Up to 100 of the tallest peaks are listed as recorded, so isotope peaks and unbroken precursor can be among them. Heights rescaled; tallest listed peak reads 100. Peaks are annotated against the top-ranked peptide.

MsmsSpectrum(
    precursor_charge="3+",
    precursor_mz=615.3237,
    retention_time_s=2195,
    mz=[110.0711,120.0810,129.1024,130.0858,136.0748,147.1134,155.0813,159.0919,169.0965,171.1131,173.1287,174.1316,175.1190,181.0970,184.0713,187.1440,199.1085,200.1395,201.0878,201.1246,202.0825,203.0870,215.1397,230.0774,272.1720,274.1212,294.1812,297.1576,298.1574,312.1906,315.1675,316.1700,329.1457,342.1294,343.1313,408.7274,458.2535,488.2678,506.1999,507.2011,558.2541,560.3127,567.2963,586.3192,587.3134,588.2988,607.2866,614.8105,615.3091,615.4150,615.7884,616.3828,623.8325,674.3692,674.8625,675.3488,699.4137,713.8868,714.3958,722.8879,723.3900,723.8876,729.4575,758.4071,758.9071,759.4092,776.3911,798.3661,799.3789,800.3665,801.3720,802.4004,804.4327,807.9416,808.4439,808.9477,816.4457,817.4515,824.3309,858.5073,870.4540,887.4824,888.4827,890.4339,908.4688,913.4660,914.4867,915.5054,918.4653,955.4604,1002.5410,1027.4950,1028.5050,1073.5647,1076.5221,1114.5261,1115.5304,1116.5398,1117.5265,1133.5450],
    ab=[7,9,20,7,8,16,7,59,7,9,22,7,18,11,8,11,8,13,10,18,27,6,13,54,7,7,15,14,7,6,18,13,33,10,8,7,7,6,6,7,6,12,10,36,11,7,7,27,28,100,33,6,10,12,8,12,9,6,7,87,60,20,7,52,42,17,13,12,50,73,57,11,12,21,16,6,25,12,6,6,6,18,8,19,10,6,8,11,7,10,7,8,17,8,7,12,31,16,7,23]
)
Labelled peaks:
m/z 175.1190: y1
m/z 272.1720: y2
m/z 816.4457: y6
m/z 408.7274: y6++
m/z 915.5054: y7
m/z 458.2535: y7++
m/z 1002.5410: y8
m/z 567.2963: y9++
m/z 623.8325: y10++
m/z 674.3692: y11++
m/z 722.8879: y12++
m/z 758.4071: y13++
m/z 807.9416: y14++
m/z 230.0774: b2
m/z 329.1457: b3
m/z 1028.5050: b10
m/z 713.8868: y12-H2O++
m/z 202.0825: a2
m/z 294.1812: int. PTL-H2O
m/z 312.1906: int. PTL
m/z 136.0748: immonium Y
m/z 203.0870: a2 iso1
m/z 723.3900: y12++ iso1
m/z 723.8876: y12++ iso2
m/z 758.9071: y13++ iso1
m/z 759.4092: y13++ iso2
m/z 808.4439: y14++ iso1
m/z 808.9477: y14++ iso2
m/z 817.4515: y6 iso1
Candidate sequences: {"NDVAPTLMSVPQYRPR": "near certain, 99%"}
Chemical formula: C80H130N24O24S
Share of listed intensity explained: 36%
Backbone bonds with an ion: 11 of 15
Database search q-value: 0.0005
Order not shown by the fragments: N1-D2, P11-R14

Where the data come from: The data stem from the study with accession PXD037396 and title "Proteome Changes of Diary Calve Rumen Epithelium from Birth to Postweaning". The biological source of the sample is Bos taurus. Experimental condition: strain: Holstein; material: rumen epithelium. Peptides were generated by digestion with trypsin. Fragmentation by HCD; spectra measured on Q Exactive HF.